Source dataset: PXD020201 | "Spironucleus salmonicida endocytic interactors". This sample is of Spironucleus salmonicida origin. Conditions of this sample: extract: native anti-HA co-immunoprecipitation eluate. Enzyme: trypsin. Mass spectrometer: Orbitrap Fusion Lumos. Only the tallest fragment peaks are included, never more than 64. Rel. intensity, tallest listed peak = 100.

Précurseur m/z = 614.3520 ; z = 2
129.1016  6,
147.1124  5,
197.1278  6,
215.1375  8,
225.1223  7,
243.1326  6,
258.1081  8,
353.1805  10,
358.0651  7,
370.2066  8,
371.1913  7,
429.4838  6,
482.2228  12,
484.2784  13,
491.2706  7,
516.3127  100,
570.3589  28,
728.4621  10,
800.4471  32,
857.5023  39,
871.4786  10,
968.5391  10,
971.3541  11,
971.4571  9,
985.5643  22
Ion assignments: y1 +K (147.1124), y5 (516.3127), y7 +LV (728.4621), y8 +E (857.5023), y9 +Q (985.5643), b2 +EL (243.1326), b3 +Q (371.1913), y1-H2O (129.1016), y9-NH3 (968.5391), y9-H2O²⁺ (484.2784), b2-H2O (225.1223), b3-H2O (353.1805), b4-H2O (482.2228), a2 (215.1375), int(VP) (197.1278), int(QE) (258.1081), int(PSGK) (370.2066)
Ranking:
- ELQELVPSGKK, probability 0.99
PTMs: none | Monoisotopic mass: 1226.6871 Da | Precursor error: +1.9 ppm | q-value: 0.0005 | Neutral mass: 1226.689 Da